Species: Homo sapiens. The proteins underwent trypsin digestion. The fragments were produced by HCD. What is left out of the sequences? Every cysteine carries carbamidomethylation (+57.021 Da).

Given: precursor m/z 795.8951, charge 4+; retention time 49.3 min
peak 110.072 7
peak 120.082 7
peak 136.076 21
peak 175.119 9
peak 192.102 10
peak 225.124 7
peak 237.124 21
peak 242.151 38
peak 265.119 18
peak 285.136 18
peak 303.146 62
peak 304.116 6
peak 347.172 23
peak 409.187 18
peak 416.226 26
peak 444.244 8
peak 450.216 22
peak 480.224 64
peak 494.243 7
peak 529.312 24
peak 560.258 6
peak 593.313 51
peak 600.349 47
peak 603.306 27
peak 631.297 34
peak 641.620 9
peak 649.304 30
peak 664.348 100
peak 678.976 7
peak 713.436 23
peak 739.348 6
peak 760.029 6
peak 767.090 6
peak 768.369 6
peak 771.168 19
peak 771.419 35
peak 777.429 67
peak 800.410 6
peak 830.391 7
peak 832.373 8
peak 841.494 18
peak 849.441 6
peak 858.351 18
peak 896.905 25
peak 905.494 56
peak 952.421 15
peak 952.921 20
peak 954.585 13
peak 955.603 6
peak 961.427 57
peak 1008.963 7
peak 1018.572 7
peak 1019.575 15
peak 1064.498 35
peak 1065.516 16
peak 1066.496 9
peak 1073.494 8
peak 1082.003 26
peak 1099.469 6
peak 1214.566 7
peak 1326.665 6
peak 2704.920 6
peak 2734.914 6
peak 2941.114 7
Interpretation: YTSDLEQARPQTSGEEELQLQLALAM(ox)SR (confidence 99%)
Calculated monoisotopic mass: 3179.5405 Da
Explained intensity: 62%
Cleavages seen: 13 of 27
From protein: Epsin-3 (EPN3, Q9H201)
Residues: 195-222
Protein's organism: Homo sapiens
Residues whose order the peaks leave open: Y1-T2, S3-R9, P10-S13, G14-E16, L18-Q19, M26-S27
Annotated peaks: 664.348 -> y6, 777.429 -> y7, 480.224 -> y4, 961.427 -> b17++, 905.494 -> y8, 593.313 -> y5, 600.349 -> y6-CH4SO, 242.151 -> internal LQ, 1064.498 -> b9, 1082.003 -> b19++, 416.226 -> y4-CH4SO, 896.905 -> b16++, 529.312 -> y5-CH4SO, 713.436 -> y7-CH4SO, 136.076 -> immonium Y, 237.124 -> a2, 952.921 -> b17-NH3++, 409.187 -> y3, 841.494 -> y8-CH4SO, 265.119 -> b2, 952.421 -> b17-H2O++, 175.119 -> y1, 444.244 -> y8-H2O++, 1018.572 -> y9, 1008.963 -> b18-H2O++, 304.116 -> internal TSD, 739.348 -> b13++